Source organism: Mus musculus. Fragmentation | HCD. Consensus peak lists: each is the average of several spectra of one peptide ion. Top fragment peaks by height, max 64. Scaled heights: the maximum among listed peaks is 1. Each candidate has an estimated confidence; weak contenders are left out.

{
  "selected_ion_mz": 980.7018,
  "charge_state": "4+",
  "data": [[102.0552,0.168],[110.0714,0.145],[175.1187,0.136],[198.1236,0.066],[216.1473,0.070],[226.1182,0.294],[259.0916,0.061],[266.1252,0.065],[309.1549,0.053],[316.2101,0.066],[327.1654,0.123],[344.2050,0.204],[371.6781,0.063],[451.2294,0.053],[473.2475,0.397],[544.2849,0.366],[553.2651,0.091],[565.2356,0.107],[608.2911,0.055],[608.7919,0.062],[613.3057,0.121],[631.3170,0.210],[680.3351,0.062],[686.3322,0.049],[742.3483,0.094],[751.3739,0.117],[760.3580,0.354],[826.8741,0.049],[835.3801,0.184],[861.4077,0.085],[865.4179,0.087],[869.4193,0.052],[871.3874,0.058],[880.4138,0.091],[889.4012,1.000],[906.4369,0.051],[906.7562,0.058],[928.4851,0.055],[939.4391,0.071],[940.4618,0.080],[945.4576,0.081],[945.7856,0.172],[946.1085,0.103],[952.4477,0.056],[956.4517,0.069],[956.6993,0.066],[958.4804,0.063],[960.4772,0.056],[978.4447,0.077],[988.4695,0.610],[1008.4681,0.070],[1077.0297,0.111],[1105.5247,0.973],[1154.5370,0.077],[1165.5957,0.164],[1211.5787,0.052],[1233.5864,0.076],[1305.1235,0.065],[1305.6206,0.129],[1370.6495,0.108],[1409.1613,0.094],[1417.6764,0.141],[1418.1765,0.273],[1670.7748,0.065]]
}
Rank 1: [iTRAQ4plex]-AGAEASEEVPQTSLSSARPGT[Phospho]PSDHQPQEATQFER (80%); else [iTRAQ4plex]-AGAEASEEVPQTSLSS[Phospho]ARPGTPSDHQPQEATQFER (5%); else [iTRAQ4plex]-AGAEASEEVPQTSLS[Phospho]SARPGTPSDHQPQEATQFER (5%)
The doubt is over which residue is modified.
Protein match: GRB10-interacting GYF protein 2 (Gigyf2, Q6Y7W8)
Location: 363-397
Peak labels (first sequence):
102.0552  imm(E)
110.0714  imm(H)
175.1187  y1
216.1473  b1
226.1182  y3++
259.0916  int(EE)
266.1252  int(HQ)
309.1549  int(PQT-H2O)
316.2101  a3
327.1654  int(PQT)
344.2050  b3
451.2294  y3
473.2475  b4
544.2849  b5
553.2651  y9++
565.2356  int(PSDHQ)
608.2911  y10-H2O++
608.7919  y10-H2O++ isotope
613.3057  b6-H2O
631.3170  b6
680.3351  y5
742.3483  b7-H2O
751.3739  y6
760.3580  b7
826.8741  y14-NH3++
835.3801  y14++
861.4077  a8
871.3874  b8-H2O
880.4138  y7
889.4012  b8
958.4804  b18++
960.4772  a9
988.4695  b9
1008.4681  y8
1077.0297  b21-H3PO4++
1105.5247  y9
1154.5370  y21-H3PO4++
1233.5864  y10
1305.1235  y24-H3PO4++
1305.6206  y24-H3PO4++ isotope
1370.6495  y11
1417.6764  y26-H3PO4++
1418.1765  y26-H3PO4++ isotope